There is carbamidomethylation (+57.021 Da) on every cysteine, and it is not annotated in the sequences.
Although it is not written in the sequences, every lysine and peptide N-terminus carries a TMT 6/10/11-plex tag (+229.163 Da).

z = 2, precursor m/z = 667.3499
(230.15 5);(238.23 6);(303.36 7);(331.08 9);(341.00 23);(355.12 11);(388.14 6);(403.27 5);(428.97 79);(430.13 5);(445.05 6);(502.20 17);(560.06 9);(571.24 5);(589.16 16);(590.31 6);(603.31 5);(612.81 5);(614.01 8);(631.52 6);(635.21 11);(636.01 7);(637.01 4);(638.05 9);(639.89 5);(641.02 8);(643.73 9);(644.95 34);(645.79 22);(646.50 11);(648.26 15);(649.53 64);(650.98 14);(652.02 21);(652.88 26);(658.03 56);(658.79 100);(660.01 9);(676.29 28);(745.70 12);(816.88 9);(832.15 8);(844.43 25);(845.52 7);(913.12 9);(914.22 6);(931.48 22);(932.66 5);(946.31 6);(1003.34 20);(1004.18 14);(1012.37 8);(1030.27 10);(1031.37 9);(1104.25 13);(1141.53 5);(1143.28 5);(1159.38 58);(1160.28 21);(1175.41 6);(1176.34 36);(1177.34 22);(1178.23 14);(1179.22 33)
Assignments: 331.08 b1, 388.14 b2, 403.27 y3, 502.20 b3, 571.24 b4-H2O, 589.16 b4, 590.31 b4 isotope, 648.26 a5, 676.29 b5, 832.15 y8, 844.43 b7, 845.52 b7 isotope, 931.48 b8, 932.66 b8 isotope, 946.31 y9, 1003.34 y10, 1004.18 y10 isotope, 1012.37 b9-H2O, 1030.27 b9, 1141.53 b10-H2O, 1159.38 b10, 1160.28 b10 isotope
Shortlist:
1. TGNSSPASVER [99%]
Formula: C51[13C]4H93N16[15N]O21
Theoretical neutral mass: 1332.6836 Da
Error: +1.2 ppm
Bond coverage: 9 of 10
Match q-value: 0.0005
Protein match: Transport and Golgi organization protein 1 homolog (Mia3, Q8BI84)
Species: Mus musculus
Order not fixed by the main ion series: P6-A7

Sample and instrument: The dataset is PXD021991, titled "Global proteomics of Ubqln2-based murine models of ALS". Organisms in this study: Homo sapiens and Mus musculus. The study asks how loss or mutation of the proteasome shuttle UBQLN2, linked to familial ALS/FTD, changes the proteome of mouse neural tissue. This dataset is one TMT10-plex of hippocampus from Ubqln2 knockout and wild-type littermate male mice. It was split into 12 high-pH reversed-phase fractions, each analysed by SPS-MS3. Recorded for this sample: material: hippocampus; tmt channels: Ubqln2 knockout and wild type littermates mixed; method: TMT10-plex SPS-MS3, Orbitrap Fusion; fraction: 7. Digestion enzyme: trypsin. Fragmentation was carried out by CID. Fragment masses are of low resolution, good to about 0.5 m/z.